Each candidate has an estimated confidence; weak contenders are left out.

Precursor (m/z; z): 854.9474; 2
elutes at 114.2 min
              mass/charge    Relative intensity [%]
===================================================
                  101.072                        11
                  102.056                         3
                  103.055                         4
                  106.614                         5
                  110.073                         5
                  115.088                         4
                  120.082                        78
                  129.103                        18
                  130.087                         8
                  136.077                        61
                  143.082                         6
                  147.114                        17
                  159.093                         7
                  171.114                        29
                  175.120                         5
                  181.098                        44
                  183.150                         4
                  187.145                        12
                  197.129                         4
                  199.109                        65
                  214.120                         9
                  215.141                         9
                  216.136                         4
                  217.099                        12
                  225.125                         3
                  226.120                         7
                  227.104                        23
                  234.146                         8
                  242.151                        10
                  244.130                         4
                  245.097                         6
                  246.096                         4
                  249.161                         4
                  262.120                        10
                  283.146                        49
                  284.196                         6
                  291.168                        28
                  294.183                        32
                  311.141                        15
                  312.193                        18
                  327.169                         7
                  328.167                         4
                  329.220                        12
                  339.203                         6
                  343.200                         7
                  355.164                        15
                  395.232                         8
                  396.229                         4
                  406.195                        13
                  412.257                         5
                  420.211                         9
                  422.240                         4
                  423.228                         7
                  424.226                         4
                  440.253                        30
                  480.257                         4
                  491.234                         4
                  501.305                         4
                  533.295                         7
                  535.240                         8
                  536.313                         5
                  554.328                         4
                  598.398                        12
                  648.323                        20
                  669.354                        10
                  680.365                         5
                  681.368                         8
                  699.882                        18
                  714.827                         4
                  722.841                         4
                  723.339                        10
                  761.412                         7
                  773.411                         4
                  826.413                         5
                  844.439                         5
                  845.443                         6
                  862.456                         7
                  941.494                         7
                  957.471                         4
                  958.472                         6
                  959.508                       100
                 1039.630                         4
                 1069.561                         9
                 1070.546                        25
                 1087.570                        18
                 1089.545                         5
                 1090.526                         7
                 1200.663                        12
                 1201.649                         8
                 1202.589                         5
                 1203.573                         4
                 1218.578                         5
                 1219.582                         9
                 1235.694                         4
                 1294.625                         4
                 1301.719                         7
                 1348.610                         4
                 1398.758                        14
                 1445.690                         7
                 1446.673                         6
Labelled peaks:
- 147.114: y1
- 234.146: y2
- 291.168: y3
- 406.195: y4
- 535.240: y5
- 648.323: y6
- 761.412: y7
- 862.456: y8
- 959.508: y9
- 480.257: y9++
- 1087.570: y10
- 1200.663: y11
- 1398.758: y13
- 699.882: y13++
- 773.411: y14++
- 311.141: b2
- 129.103: y1-H2O
- 130.087: y1-NH3
- 216.136: y2-H2O
- 844.439: y8-H2O
- 941.494: y9-H2O
- 1069.561: y10-H2O
- 1070.546: y10-NH3
- 491.234: b4-H2O
- 283.146: a2
- 171.114: int. PT-CO
- 181.098: int. PT-H2O
- 187.145: int. TI-CO
- 197.129: int. TI-H2O
- 199.109: int. PT
- 215.141: int. TI
- 226.120: int. QP
- 242.151: int. IQ
- 294.183: int. PTI-H2O
- 312.193: int. PTI
- 327.169: int. QPT
- 339.203: int. IQP
- 343.200: int. TIQ
- 440.253: int. PTIQ
- 669.354: int. PTILED
- 101.072: Imm-Q
- 102.056: Imm-E
- 120.082: Imm-F
- 136.077: Imm-Y
Call: YFPTIQPTILEDGSK (confident)
Modifications: none
Cleavages seen: 13 of 14
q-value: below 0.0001
From protein: Uncharacterized protein (TCB3, A0A1D8PCX0)
Protein's organism: Candida albicans
Neutral mass: 1707.880 Da
Order not fixed by the main ion series: P3-T4

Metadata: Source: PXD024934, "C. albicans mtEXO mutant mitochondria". Material from Candida albicans was analysed. The sample: material: isolated mitochondria; extract: FASP trypsin digest. The proteins underwent trypsin digestion. Instrument: LTQ Orbitrap Elite, HCD.